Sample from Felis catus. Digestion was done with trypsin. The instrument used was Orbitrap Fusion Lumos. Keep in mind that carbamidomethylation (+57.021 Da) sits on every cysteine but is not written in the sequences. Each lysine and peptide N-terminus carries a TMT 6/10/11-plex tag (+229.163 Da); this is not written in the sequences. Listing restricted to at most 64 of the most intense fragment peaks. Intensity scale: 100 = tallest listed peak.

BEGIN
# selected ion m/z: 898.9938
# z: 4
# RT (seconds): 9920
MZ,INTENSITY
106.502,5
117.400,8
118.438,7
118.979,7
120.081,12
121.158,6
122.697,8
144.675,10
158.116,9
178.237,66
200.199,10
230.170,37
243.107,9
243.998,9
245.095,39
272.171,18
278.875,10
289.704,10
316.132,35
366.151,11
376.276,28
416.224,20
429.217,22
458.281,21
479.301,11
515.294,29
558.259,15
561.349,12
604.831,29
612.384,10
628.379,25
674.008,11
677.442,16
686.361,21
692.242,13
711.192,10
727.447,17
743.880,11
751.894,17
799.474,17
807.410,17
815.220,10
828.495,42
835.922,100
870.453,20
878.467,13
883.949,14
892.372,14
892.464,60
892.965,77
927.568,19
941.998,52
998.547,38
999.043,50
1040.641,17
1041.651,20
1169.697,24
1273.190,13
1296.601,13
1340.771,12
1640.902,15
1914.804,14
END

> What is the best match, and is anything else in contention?
VNLIGEHTDYNQGLVLPM[+15.9949]ALELVTVLVGSPR
P(correct): 99%
Competing matches: none close

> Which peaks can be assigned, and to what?
272.171 y2 +PR; 416.224 y4 +GS; 515.294 y5 +V; 628.379 y6 +L; 727.447 y7 +V; 828.495 y8 +T; 927.568 y9 +V; 1040.641 y10 +L; 1169.697 y11 +E; 604.831 b9^2; 686.361 b10^2 +Y; 807.410 b12^2 +NQ; 835.922 b13^2 +G; 892.464 b14^2 +L; 941.998 b15^2 +V; 998.547 b16^2 +L; 883.949 b14-NH3^2; 243.107 internal NQ; 245.095 internal PM[+15.9949]; 316.132 internal PM[+15.9949]A; 429.217 internal LPM[+15.9949]A; 558.259 internal PM[+15.9949]ALE; 230.170 cleaved tag; 892.965 b14^2+i; 999.043 b16^2+i; 1041.651 y10+i